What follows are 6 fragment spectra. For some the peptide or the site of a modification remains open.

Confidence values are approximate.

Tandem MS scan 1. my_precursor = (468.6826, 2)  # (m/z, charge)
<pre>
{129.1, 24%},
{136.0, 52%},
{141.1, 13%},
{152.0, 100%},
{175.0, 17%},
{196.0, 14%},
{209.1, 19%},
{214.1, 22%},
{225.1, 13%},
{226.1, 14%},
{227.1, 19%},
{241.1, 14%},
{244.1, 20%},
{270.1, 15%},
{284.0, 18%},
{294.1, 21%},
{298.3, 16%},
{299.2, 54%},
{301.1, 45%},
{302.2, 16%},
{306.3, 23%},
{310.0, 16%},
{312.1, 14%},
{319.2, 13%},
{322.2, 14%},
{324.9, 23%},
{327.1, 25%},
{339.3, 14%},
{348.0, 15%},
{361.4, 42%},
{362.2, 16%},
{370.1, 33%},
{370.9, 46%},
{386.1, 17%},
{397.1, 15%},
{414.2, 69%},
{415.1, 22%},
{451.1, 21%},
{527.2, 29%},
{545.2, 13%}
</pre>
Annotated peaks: 175.0 [y1]; 225.1 [b2]; 312.1 [b3]; 244.1 [y2-H3PO4]; 301.1 [y3-H3PO4]; 414.2 [y4-H3PO4]; 527.2 [y5-H3PO4]; 214.1 [b3-H3PO4]; 294.1 [b3-H2O]; 327.1 [b4-H3PO4]; 284.0 [a3]; 415.1 [y4-H3PO4 iso1]
Matches: {"S(+79.97)GSIIGS(+79.97)R": 0.45, "SGS(+79.97)IIGS(+79.97)R": 0.35, "S(+79.97)GS(+79.97)IIGSR": 0.20}
From protein: Serine/arginine-rich splicing factor 7 (Srsf7, Q8BL97)

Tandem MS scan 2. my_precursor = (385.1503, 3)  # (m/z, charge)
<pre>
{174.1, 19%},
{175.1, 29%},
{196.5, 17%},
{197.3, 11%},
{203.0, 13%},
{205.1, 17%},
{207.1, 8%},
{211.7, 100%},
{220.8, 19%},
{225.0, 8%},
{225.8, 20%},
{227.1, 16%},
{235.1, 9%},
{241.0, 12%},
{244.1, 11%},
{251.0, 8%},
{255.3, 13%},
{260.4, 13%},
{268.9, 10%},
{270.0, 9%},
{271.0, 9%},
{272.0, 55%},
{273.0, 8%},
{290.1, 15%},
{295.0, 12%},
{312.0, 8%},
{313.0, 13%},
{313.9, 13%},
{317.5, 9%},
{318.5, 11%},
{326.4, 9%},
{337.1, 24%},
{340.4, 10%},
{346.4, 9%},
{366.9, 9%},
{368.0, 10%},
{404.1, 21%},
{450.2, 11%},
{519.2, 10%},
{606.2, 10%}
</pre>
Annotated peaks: 175.1 [y1]; 290.1 [y2]; 404.1 [y3]; 519.2 [y4]; 260.4 [y4^2+]; 606.2 [y5]; 244.1 [b2]; 227.1 [b2-NH3]; 225.8 [b4-H3PO4^2+]
Matches: {"SRS(+79.97)HSDNDR": 0.80, "SRSHS(+79.97)DNDR": 0.15}
From protein: Serine/arginine-rich splicing factor 10 (Srsf10, Q9R0U0)

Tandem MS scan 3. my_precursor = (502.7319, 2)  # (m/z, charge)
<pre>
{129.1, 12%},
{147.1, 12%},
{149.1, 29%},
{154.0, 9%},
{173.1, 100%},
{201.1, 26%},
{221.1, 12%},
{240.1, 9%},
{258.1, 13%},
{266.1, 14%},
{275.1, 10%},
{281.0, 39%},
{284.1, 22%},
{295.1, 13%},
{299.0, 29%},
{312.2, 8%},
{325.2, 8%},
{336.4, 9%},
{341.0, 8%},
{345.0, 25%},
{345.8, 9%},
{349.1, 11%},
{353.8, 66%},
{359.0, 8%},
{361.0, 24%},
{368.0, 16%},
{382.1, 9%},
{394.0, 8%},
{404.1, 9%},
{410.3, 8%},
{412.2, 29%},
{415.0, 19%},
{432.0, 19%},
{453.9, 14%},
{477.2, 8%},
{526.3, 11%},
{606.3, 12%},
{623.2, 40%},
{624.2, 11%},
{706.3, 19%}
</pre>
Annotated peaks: 147.1 [y1]; 275.1 [y2]; 412.2 [y3]; 526.3 [y4]; 623.2 [y5]; 312.2 [y5^2+]; 201.1 [b2]; 382.1 [b3]; 129.1 [y1-H2O]; 258.1 [y2-NH3]; 606.3 [y5-NH3]; 706.3 [y6-H3PO4]; 353.8 [y6-H3PO4^2+]; 284.1 [b3-H3PO4]; 173.1 [a2]; 453.9 [precursor-H3PO4^2+]; 624.2 [y5 iso1]
Matches: {"SLT(+79.97)PNHQK": 0.99}
Elemental formula: C39H66N13O16P | Matched intensity: 55% | From protein: Caveolae-associated protein 2 (Cavin2, Q63918)

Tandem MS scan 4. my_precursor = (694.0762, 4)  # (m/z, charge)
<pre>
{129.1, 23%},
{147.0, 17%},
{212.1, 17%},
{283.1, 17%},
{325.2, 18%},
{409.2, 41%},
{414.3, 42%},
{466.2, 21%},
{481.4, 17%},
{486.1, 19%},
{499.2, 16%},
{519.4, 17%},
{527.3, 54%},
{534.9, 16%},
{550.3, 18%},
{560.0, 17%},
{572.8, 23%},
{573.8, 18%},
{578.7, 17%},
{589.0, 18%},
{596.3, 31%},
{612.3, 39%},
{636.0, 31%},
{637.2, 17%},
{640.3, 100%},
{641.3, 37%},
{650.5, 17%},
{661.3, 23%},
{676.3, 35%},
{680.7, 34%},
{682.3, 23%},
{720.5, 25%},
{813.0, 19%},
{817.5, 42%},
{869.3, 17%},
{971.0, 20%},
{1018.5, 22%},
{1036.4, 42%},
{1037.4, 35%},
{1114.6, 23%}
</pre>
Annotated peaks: 409.2 [y3]; 466.2 [y4]; 682.3 [y6]; 1036.4 [y9]; 680.7 [y11^2+]; 414.3 [b3]; 527.3 [b4]; 640.3 [b5]; 813.0 [y14-H3PO4^2+]; 720.5 [b6-NH3]; 129.1 [a1]; 499.2 [a4]; 869.3 [b14^2+ or b15-H3PO4^2+]; 1018.5 [y9-H2O or y18-H3PO4^2+]; 641.3 [b5 iso1]; 1037.4 [y9 iso1]
Matches: {"RQELLPNAES(+79.97)PVHWPEQSEGHPR": 0.99}
Elemental formula: C117H178N37O40P | Matched intensity: 51% | From protein: Mediator of RNA polymerase II transcription subunit 26 (Med26, Q7TN02)

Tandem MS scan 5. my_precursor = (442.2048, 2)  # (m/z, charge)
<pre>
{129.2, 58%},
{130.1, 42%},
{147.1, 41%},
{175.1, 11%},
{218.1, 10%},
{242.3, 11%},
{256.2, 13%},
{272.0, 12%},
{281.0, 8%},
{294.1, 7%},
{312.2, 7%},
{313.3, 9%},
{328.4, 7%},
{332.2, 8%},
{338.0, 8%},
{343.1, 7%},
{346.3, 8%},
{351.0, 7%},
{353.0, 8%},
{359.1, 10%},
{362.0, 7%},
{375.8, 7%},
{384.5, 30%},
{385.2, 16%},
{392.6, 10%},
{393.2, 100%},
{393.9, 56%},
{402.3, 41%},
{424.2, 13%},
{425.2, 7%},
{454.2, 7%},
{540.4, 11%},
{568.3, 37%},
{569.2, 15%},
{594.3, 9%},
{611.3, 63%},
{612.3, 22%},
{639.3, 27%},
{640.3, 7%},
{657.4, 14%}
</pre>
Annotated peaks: 147.1 [y1]; 218.1 [y2]; 332.2 [y4]; 256.2 [b2]; 385.2 [b3]; 454.2 [b4-H3PO4]; 568.3 [b6-H3PO4]; 639.3 [b7-H3PO4]; 129.2 [a1 or y1-H2O]; 393.2 [precursor-H3PO4^2+]; 569.2 [b6-H3PO4 iso1]; 640.3 [b7-H3PO4 iso1]
Matches: {"RVES(+79.97)GGAK": 0.99}
Elemental formula: C32H59N12O15P | Matched intensity: 43% | From protein: Protein CASC3 (Casc3, Q8K3W3)

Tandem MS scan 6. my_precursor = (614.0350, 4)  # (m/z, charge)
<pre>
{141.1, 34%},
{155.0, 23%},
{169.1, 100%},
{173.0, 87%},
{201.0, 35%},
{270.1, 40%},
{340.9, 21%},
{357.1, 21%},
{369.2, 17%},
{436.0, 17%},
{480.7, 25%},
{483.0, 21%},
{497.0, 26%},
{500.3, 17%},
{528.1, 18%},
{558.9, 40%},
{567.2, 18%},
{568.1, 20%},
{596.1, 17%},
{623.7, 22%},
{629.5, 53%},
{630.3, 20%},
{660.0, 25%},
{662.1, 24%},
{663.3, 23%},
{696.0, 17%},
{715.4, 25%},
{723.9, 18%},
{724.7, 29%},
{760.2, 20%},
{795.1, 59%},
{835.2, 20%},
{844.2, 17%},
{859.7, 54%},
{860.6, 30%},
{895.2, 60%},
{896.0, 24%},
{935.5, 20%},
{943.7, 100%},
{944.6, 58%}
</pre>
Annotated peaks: 528.1 [y4]; 844.2 [y14^2+]; 662.1 [y17^3+]; 696.0 [y18^3+]; 201.0 [b2]; 369.2 [b4]; 567.2 [b6]; 558.9 [y9-H3PO4^2+]; 660.0 [y11-H3PO4^2+]; 723.9 [y12-H3PO4^2+]; 859.7 [y15-H3PO4^2+]; 895.2 [y16-H3PO4^2+]; 173.0 [a2]; 270.1 [a3]; 795.1 [y21^3+ or y14-H3PO4^2+]; 943.7 [y17-H3PO4^2+ or y16^2+]
Matches: {"AEPATPAEAAQSDRHS(+79.97)LLEHSR": 0.55, "AEPATPAEAAQSDRHSLLEHS(+79.97)R": 0.40}
From protein: Myb-binding protein 1A (Mybbp1a, Q7TPV4)

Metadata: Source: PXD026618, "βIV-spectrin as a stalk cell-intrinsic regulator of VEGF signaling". Sample: Mus musculus. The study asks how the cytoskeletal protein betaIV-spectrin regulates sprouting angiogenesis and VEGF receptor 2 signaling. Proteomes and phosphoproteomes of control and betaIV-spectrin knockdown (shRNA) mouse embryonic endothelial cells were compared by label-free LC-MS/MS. Data acquired on Orbitrap Fusion Lumos. Fragment tolerance: 0.5 m/z.